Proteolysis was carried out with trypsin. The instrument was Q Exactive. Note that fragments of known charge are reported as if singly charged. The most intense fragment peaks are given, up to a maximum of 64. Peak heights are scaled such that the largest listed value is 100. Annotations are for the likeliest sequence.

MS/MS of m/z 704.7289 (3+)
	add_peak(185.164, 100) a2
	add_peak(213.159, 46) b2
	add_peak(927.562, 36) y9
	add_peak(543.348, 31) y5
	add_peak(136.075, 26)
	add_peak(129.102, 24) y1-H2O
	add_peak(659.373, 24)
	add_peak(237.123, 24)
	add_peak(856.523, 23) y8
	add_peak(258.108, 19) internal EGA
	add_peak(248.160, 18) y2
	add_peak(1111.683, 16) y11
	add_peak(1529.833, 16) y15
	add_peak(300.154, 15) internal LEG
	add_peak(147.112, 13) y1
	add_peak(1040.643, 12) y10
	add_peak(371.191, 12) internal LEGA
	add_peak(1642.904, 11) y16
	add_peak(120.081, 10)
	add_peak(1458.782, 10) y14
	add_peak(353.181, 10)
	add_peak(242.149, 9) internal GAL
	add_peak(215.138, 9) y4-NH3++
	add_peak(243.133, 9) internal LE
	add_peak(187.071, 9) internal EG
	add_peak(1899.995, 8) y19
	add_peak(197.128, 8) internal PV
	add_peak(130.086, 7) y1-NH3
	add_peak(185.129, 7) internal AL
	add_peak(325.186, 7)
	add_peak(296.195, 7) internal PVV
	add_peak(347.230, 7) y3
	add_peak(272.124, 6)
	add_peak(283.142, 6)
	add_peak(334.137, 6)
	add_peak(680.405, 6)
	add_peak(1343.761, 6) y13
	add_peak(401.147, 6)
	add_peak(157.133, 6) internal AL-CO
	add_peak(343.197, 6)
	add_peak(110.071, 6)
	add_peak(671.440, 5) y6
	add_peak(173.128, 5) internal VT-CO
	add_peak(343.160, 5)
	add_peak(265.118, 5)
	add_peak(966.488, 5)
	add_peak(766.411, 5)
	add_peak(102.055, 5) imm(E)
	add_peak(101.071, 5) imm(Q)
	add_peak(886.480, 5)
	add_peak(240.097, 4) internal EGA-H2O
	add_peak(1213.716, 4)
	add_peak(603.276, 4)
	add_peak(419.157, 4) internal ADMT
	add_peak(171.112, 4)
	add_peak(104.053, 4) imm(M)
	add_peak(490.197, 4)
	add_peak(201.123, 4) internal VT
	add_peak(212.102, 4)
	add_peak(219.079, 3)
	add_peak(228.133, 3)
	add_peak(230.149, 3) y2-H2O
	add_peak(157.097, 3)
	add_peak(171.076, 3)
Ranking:
- VLEGALADMTAIAGQKPVVTK, confident, 99%
Mods: none; Elemental formula: C93H162N24O29S; Calculated monoisotopic mass: 2111.1660 Da; Intensity explained: 73%; Residues the ladder does not order: V1-L2, E3-A5, M9-T10, G14-Q15, P17-V18